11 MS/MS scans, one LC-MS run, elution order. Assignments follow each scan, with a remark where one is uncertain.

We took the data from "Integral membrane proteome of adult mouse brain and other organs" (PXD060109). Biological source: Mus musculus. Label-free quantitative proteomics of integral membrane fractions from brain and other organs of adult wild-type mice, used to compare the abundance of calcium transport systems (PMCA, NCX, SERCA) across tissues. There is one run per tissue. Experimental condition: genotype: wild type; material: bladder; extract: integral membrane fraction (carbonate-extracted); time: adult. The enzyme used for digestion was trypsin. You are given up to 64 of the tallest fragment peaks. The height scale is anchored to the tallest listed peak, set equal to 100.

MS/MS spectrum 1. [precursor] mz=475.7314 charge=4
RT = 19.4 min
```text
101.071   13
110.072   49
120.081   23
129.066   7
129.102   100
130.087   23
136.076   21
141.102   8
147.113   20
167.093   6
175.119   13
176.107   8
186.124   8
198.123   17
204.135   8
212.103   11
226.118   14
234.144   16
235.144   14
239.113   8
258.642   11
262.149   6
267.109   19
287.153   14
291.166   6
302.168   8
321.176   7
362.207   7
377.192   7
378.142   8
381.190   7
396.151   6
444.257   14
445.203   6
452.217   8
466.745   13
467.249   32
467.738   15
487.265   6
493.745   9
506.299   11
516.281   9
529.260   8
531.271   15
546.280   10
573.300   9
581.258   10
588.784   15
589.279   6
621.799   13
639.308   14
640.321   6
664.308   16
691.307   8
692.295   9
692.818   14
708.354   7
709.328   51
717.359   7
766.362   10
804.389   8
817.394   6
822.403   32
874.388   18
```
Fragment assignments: no assignments
Peptide: no confident match

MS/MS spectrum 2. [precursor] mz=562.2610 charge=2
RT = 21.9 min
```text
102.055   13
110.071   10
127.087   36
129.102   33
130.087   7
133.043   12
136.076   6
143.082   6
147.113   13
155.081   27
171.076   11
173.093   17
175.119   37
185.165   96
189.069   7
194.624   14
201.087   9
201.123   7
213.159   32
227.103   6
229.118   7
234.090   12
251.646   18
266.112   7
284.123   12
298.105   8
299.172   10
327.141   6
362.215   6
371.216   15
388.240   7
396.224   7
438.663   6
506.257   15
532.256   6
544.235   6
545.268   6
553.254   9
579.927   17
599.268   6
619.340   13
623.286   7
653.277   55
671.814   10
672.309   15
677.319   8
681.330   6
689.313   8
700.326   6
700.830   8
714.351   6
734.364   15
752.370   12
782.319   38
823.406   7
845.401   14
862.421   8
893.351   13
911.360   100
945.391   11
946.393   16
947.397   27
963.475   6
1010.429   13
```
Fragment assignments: y1 (175.119), y3 (388.240), y4++ (251.646), y5 (653.277), y5++ (327.141), y6 (782.319), y7 (911.360), y8 (1010.429), b2 (213.159), y3-NH3 (371.216), y7-H2O (893.351), a2 (185.165), parent-H2O++ (553.254), int VE-CO (201.123), int VE (229.118), Imm-E (102.055)
Peptide: LVEEC(triox)NGRR (fairly confident)

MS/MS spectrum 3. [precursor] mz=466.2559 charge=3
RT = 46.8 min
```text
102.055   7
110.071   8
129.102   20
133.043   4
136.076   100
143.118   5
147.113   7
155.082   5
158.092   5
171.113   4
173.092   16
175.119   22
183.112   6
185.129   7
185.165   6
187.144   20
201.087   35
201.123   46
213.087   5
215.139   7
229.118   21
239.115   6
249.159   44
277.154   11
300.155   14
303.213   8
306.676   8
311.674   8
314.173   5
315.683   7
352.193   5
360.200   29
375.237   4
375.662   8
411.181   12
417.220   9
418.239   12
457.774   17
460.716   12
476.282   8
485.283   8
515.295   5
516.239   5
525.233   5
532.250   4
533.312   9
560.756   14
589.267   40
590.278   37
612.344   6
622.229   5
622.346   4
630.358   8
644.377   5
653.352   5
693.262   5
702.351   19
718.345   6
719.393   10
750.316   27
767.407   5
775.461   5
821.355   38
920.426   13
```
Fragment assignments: y1 (175.119), y3 (375.237), y4 (476.282), y5 (533.312), y6 (630.358), y6++ (315.683), b2 (215.139), b7 (767.407), y1-NH3 (158.092), y5-H2O (515.295), y6-H2O (612.344), y6-H2O++ (306.676), a2 (187.144), Imm-H (110.071)
Peptide: TITHISNPGTVTR (fairly confident)

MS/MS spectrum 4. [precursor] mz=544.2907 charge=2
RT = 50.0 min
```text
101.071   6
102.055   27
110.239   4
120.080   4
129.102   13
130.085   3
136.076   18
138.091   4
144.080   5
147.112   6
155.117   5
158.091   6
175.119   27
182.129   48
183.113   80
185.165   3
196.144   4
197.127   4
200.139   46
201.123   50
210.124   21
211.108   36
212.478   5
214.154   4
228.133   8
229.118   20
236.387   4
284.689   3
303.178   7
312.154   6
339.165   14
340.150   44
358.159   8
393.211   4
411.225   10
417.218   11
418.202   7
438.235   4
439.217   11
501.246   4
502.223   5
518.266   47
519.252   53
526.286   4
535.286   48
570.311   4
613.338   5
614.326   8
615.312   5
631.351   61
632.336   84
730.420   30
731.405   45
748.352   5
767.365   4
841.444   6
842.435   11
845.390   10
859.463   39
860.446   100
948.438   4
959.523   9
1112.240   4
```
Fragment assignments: y1 (175.119), y2 (303.178), y3 (418.202), y4 (519.252), y5 (632.336), y6 (731.405), y7 (860.446), y8 (959.523), b2 (228.133), y1-NH3 (158.091), y4-H2O (501.246), y4-NH3 (502.223), y5-H2O (614.326), y5-NH3 (615.312), y7-H2O (842.435), b2-H2O (210.124), b2-NH3 (211.108), b3-H2O (339.165), b3-NH3 (340.150), b4-H2O (438.235), b4-NH3 (439.217), a1 (101.071), a2 (200.139), parent-H2O++ (535.286), int VE-CO (201.123), int VE (229.118), Imm-E (102.055)
Peptide: QVEVLTN(deam)QR (tentative); alternatively QVEVLTNQ(deam)R (doubtful); alternatively Q(deam)VEVLTNQR (doubtful)
The doubt is over which residue is modified.

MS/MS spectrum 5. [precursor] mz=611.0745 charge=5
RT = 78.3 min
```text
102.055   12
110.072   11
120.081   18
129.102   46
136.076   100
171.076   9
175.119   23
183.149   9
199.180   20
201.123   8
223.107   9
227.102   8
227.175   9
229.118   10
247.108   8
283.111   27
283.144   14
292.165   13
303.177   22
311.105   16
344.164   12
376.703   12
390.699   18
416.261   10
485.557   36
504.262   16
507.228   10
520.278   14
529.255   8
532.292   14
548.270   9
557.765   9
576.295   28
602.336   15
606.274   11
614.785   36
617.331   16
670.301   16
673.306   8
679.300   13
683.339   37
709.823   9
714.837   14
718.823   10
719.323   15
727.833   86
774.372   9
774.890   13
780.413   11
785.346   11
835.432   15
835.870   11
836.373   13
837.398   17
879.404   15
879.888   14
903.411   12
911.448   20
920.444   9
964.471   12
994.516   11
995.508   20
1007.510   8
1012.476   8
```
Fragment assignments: no assignments
Peptide: no peptide assigned

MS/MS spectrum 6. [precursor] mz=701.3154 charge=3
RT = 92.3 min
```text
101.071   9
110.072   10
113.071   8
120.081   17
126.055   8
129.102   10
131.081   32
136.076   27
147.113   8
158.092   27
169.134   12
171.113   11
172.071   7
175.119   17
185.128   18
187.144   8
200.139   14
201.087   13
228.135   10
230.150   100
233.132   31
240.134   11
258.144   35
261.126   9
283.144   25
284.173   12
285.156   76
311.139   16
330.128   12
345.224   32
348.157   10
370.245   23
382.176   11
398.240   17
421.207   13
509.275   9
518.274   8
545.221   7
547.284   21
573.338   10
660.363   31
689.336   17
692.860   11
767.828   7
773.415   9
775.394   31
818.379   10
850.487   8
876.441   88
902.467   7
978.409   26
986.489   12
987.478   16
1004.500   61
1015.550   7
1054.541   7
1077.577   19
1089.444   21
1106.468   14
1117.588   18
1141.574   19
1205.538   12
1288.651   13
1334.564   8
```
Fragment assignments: y1 (147.113), y2 (284.173), y4 (518.274), y6 (689.336), y7 (818.379), y8 (978.409), y9 (1106.468), y10 (1205.538), y13++ (767.828), b2 (258.144), b3 (421.207), y1-H2O (129.102), y9-NH3 (1089.444), y9-NH3++ (545.221), b2-H2O (240.134), a1 (131.081), a2 (230.150), int AEE (330.128), int FAE (348.157), int YFA (382.176), Imm-Q (101.071), Imm-H (110.072), Imm-F (120.081), Imm-Y (136.076)
Peptide: (cam)-TVYFAEEVQC(cam)EGNSFHK (leaning)

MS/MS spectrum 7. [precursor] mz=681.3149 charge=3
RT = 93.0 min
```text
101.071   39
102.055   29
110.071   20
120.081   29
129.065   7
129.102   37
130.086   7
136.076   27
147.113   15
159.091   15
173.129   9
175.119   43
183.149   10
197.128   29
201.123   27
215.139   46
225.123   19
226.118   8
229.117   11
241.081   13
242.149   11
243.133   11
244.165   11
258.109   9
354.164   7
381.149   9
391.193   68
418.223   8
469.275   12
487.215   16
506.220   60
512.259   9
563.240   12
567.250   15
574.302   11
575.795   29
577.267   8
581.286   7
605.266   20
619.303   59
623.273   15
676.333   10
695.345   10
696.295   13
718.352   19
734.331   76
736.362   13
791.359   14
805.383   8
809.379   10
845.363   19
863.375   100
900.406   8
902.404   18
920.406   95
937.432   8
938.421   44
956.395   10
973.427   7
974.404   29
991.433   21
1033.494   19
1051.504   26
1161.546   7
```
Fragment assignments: y1 (175.119), y3 (391.193), y4 (506.220), y5 (619.303), y6 (734.331), y7 (863.375), y8 (991.433), y15++ (900.406), b2 (243.133), b5 (623.273), b6 (736.362), b8 (938.421), b9 (1051.504), y7-H2O (845.363), y8-H2O (973.427), y8-NH3 (974.404), y8-H2O++ (487.215), b2-H2O (225.123), b3-H2O (354.164), b5-H2O (605.266), b6-H2O (718.352), b7-H2O (805.383), b8-H2O (920.406), b9-H2O (1033.494), b10-H2O (1161.546), b10-H2O++ (581.286), a1 (102.055), a2 (215.139), int IS-CO (173.129), int IS (201.123), int DL (229.117), int LQ (242.149), int QE (258.109), int EGH(cam) (381.149), Imm-Q (101.071), Imm-H (110.071)
Peptide: ELEGH(cam)ISDLQEDLDSER (leaning); alternatively ELE(cam)GHISDLQEDLDSER (doubtful)
The doubt is over which residue is modified.

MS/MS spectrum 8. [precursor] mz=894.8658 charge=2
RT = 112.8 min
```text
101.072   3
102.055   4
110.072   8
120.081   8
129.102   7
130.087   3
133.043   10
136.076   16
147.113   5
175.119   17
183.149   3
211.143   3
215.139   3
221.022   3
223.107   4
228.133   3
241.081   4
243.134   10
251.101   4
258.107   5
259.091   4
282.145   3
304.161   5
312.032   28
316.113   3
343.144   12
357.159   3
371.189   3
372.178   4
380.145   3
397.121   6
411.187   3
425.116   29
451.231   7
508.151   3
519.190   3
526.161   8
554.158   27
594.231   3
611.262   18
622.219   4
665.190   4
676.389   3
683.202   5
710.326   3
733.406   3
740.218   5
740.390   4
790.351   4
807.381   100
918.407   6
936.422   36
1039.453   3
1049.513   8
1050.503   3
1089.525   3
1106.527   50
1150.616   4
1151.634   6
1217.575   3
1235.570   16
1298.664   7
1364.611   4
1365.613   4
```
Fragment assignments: y1 (175.119), y2 (304.161), y3 (451.231), y4 (611.262), y5 (710.326), y6 (807.381), y7 (936.422), y8 (1049.513), y9 (1106.527), y10 (1235.570), y11 (1364.611), b2 (312.032), b3 (425.116), b4 (554.158), b5 (683.202), b6 (740.218), y4-NH3 (594.231), y6-NH3 (790.351), y7-H2O (918.407), y10-H2O (1217.575), b5-H2O (665.190), a3 (397.121), a4 (526.161), int LE-CO (215.139), int EE-H2O (241.081), int LE (243.134), int EE (259.091), int EEG (316.113), int PVC(cam) (357.159), int LEE (372.178), Imm-E (102.055), Imm-F (120.081), Imm-C(cam) (133.043), y11 iso1 (1365.613)
Peptide: C(triox)C(cam)LEEGLEPVC(cam)FER (fairly confident)

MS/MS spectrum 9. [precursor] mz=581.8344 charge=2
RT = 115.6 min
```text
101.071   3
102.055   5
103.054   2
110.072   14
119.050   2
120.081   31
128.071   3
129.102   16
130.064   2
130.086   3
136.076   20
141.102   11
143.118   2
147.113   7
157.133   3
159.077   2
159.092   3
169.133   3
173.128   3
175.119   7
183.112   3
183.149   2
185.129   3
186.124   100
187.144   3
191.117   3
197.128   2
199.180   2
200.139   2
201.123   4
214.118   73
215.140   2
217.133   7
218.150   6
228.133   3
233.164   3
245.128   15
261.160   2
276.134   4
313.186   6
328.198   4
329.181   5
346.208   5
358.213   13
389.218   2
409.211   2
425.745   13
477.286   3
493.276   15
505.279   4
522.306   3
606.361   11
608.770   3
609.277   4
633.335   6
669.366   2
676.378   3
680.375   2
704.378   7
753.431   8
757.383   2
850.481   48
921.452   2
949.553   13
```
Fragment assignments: y1 (147.113), y2 (218.150), y3 (346.208), y4 (493.276), y5 (606.361), y6 (753.431), y7 (850.481), y7++ (425.745), y8 (949.553), b2 (214.118), b3 (313.186), y1-H2O (129.102), y1-NH3 (130.086), y2-H2O (200.139), y2-NH3 (201.123), y3-H2O (328.198), y3-NH3 (329.181), a2 (186.124), int VP-CO (169.133), int VP (197.128), int PF-CO (217.133), int FI-CO (233.164), int PF (245.128), int FI (261.160), int FQ (276.134), int PFI (358.213), int IFQ (389.218), int PFIF (505.279), int PFIFQ (633.335), int PFIFQA (704.378), Imm-Q (101.071), Imm-F (120.081)
Peptide: (cam)-GVVPFIFQAK (leaning)

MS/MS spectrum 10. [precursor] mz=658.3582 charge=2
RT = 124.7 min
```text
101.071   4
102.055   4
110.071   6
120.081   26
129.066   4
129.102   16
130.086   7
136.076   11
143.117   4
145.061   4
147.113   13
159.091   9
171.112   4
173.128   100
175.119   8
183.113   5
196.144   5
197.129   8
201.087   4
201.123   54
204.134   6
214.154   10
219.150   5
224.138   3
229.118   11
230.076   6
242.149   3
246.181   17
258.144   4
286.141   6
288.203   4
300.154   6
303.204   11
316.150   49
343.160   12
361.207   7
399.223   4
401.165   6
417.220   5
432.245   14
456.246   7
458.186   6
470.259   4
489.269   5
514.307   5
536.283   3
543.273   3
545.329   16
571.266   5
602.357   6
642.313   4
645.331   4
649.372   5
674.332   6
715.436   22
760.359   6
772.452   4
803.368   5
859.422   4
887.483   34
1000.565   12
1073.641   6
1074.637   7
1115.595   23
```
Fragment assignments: y1 (147.113), y2 (246.181), y3 (361.207), y4 (432.245), y5 (545.329), y7 (715.436), y8 (887.483), y9 (1000.565), y10 (1115.595), b2 (201.123), b3 (316.150), y1-H2O (129.102), y1-NH3 (130.086), b2-H2O (183.113), a2 (173.128), int GI-CO (143.117), int GI (171.112), int LD (229.118), int D(cam)G (230.076), int LD(cam)-CO (258.144), int LD(cam) (286.141), int IAD (300.154), int LD(cam)G (343.160), int IADV (399.223), int DLD(cam) (401.165), int LD(cam)GI (456.246), int DLD(cam)G (458.186)
Peptide: SLDLD(cam)GIIADVK (leaning)

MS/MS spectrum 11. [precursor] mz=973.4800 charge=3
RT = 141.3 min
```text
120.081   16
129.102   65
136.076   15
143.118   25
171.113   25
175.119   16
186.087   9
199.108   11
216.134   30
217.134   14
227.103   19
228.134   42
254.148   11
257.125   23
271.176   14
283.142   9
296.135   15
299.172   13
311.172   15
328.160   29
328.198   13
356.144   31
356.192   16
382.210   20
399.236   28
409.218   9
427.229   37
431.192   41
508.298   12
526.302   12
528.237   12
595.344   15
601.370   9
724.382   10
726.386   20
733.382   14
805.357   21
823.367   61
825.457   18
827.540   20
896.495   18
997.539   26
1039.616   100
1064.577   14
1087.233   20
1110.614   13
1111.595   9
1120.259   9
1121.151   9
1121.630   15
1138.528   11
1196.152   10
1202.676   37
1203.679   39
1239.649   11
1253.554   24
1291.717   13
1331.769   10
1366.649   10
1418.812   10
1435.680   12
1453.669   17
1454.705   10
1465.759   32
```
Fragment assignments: y5 (595.344), y6 (726.386), y7 (825.457), y8 (896.495), y9 (997.539), y10 (1110.614), y13 (1465.759), y13++ (733.382), b2 (296.135), b7 (823.367), b10 (1138.528), b11 (1253.554), b12 (1366.649), b13 (1453.669), y1-H2O (129.102), y13-H2O++ (724.382), b7-H2O (805.357), int PEE (356.144), int SQSQ (431.192), int PSQSQ (528.237), Imm-F (120.081)
Peptide: TH(cam)PSQSQPFADLSPEELTAVMSFLTK (leaning); alternatively (cam)-THPSQSQPFADLSPEELTAVMSFLTK (doubtful)
The doubt is over which residue is modified.